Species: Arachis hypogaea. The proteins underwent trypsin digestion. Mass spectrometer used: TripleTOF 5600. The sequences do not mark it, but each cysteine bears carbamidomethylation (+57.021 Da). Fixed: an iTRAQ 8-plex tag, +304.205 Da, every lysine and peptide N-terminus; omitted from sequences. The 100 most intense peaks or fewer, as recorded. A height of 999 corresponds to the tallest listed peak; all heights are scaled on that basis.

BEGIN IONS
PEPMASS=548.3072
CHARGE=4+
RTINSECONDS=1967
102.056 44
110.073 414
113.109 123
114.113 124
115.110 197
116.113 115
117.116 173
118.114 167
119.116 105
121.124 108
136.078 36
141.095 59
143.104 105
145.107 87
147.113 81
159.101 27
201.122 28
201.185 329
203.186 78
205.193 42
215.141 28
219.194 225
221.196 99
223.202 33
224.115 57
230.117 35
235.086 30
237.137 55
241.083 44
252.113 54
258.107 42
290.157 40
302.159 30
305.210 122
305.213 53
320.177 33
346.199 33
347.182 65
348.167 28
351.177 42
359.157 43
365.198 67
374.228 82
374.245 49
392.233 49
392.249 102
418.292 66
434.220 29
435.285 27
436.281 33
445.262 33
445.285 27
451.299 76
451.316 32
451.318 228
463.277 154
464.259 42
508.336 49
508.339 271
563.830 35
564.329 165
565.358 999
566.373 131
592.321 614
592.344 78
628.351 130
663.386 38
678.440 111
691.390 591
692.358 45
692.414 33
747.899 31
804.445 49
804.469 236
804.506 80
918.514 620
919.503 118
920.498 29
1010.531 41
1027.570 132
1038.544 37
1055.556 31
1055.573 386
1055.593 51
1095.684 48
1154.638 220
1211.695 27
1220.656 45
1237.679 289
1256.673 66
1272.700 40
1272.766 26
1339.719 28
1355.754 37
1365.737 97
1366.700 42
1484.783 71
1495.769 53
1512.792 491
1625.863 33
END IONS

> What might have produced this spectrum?
1) SAEVINHVTQELGGK (near certain, 99%)

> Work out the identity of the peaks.
110.073: immonium H, 113.109: reporter, 114.113: reporter, 115.110: reporter, 116.113: reporter, 117.116: reporter, 118.114: reporter, 119.116: reporter, 201.122: internal VT, 258.107: internal QE, 305.210: tag ion, 351.177: internal NHV, 359.157: internal TQE, 392.249: b1, 435.285: a2, 445.262: b2-H2O, 451.318: y1, 463.277: b2, 464.259: internal VINH, 508.339: y2, 564.329: a3, 565.358: y3, 592.321: b3, 628.351: b9²⁺, 678.440: y4, 691.390: b4, 747.899: b11-H2O²⁺, 804.445: b12-H2O²⁺, 804.469: b5, 918.514: b6, 1038.544: b7-NH3, 1055.573: b7, 1154.638: b8, 1237.679: b9-H2O, 1272.700: y9, 1365.737: b10-H2O, 1366.700: b10-NH3, 1484.783: a11, 1495.769: b11-NH3, 1512.792: b11, 1625.863: b12

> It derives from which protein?
Lactoylglutathione lyase (Ahy_A04g021207, A0A445DJL0), residues 234 to 248.

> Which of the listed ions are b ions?
b1, b2, b3, b4, b5, b6, b7, b8, b9, b11 and b12.

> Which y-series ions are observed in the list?
y1, y2, y3, y4 and y9.

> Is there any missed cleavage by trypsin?
There are none.